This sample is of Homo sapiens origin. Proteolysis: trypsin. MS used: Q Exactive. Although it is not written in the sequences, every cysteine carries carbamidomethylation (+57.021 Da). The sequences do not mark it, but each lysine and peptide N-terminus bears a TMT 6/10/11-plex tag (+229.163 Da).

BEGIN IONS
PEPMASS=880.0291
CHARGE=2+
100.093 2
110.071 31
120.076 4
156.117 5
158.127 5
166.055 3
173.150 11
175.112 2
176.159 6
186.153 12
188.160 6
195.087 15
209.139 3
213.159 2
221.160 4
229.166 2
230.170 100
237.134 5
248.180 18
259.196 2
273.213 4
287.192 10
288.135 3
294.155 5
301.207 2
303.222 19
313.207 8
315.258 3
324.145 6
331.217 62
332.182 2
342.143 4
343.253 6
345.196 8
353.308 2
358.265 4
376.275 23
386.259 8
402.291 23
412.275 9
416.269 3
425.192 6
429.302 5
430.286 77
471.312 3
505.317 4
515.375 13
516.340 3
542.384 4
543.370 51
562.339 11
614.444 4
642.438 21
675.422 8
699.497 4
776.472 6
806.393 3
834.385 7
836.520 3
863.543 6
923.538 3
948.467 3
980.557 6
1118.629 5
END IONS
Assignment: TVIVHGFTLGEK (confidence 0.99)
Mods: only the fixed ones
Backbone bonds with an ion: 11 of 11
Source protein: Isoleucine--tRNA ligase, mitochondrial (IARS2, Q9NSE4)
Observed mass: 1758.044 Da
Ion assignments: 230.17 is tag ion, 430.29 is b2, 331.22 is b1, 543.37 is b3, 110.07 is H immonium, 376.28 is y1, 402.29 is a2, 642.44 is b4, 303.22 is a1, 195.09 is int HG, 515.38 is a3, 562.34 is y3, 412.28 is b2-H2O, 675.42 is y4, 980.56 is y7, 776.47 is y5, 237.13 is int VH, 294.16 is int VHG, 505.32 is y2, 614.44 is a4, 358.27 is y1-H2O, 209.14 is int VH-CO, 836.52 is b6, 923.54 is y6, 213.16 is int VI